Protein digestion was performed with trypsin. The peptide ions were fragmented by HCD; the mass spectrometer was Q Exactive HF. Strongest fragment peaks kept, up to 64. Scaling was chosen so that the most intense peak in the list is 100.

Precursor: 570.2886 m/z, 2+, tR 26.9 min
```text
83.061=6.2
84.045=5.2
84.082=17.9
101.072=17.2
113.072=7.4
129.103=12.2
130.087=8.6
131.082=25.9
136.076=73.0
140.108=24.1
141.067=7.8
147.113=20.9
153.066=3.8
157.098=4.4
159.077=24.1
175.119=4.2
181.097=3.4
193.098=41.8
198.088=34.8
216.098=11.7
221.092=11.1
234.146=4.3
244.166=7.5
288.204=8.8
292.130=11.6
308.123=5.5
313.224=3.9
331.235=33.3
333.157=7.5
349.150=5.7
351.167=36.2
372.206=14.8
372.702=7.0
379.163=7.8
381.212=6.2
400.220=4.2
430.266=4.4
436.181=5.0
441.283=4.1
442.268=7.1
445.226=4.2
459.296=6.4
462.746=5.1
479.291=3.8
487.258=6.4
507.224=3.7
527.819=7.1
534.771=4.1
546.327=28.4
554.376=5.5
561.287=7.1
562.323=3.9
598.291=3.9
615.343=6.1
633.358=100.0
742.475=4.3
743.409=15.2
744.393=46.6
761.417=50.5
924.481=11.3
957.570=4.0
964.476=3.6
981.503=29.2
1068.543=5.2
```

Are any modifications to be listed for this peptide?
Yes. Reportable: propionylation on K9.

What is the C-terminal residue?
Lysine, symbol K.

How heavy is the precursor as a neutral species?
In daltons, 1138.563, from (m/z − 1.00728) × 2.

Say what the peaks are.
147.113: y1 +K, 331.235: y2 +K(+56.03), 459.296: y3 +Q, 546.327: y4 +S, 633.358: y5 +S, 761.417: y6 +Q, 381.212: y6^2, 924.481: y7 +Y, 462.746: y7^2, 981.503: y8 +G, 1068.543: y9 +S, 534.771: y9^2, 159.077: b2 +AS, 216.098: b3 +G, 379.163: b4 +Y, 507.224: b5 +Q, 129.103: y1-H2O, 130.087: y1-NH3, 313.224: y2-H2O, 441.283: y3-H2O, 442.268: y3-NH3, 615.343: y5-H2O, 743.409: y6-H2O, 744.393: y6-NH3, 372.206: y6-H2O^2, 372.702: y6-NH3^2, 964.476: y8-NH3, 141.067: b2-H2O, 198.088: b3-H2O, 131.082: a2, 351.167: a4, 561.287: prec-H2O^2, 193.098: internal-GY-CO, 221.092: internal-GY, 292.130: internal-YQ, 308.123: internal-SGY, 349.150: internal-GYQ, 400.220: internal-SQK(+56.03), 436.181: internal-SGYQ, 84.045: Imm-Q-NH3, 84.082: Imm-K-NH3, 101.072: Imm-Q, 136.076: Imm-Y

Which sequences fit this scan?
{"ASGYQSSQK(+56.03)K": "90%"}

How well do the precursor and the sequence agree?
Theoretical m/z = 570.2882, thus error = +0.7 ppm.

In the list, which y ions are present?
y1, y2, y3, y4, y5, y6, y7, y8 and y9.

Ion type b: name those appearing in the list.
b2, b3, b4 and b5.